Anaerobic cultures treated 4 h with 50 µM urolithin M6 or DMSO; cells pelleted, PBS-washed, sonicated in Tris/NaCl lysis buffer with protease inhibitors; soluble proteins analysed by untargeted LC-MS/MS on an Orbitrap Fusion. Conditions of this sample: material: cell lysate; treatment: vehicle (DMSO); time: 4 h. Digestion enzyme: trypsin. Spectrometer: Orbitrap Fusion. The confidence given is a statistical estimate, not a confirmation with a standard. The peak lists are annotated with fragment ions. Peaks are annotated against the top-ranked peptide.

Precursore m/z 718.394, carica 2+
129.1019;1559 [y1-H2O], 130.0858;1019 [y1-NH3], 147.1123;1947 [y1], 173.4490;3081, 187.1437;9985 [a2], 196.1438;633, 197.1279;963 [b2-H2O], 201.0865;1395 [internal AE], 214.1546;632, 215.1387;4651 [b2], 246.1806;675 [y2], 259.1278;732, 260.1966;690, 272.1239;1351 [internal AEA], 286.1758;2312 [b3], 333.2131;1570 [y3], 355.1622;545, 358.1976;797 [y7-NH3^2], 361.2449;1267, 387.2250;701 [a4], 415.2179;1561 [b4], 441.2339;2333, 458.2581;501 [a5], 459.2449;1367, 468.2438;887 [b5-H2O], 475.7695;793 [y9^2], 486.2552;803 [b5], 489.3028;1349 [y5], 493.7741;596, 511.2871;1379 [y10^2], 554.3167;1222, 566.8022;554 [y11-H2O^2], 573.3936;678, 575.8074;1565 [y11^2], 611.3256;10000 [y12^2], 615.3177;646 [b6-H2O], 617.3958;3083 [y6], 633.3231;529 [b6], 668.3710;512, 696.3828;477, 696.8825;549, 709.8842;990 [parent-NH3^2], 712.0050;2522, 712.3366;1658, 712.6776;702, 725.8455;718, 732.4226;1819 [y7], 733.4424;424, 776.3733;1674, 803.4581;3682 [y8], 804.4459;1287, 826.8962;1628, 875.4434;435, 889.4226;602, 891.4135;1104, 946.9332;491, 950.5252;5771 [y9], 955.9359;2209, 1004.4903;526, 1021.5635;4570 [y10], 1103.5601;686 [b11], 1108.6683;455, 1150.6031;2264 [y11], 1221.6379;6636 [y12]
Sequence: TIAEAFADKGVSVK (99%)
Modified residues: none | Monoisotopic mass: 1434.7718 Da | Share of listed intensity explained: 71% | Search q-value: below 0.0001 | Source protein: Metallo-beta-lactamase domain protein (CLOSTASPAR_05686, C0D8T7) | Taxon: [Clostridium] asparagiforme | Neutral mass: 1434.773 Da | Residues the ladder does not order: T1-I2, G10-V11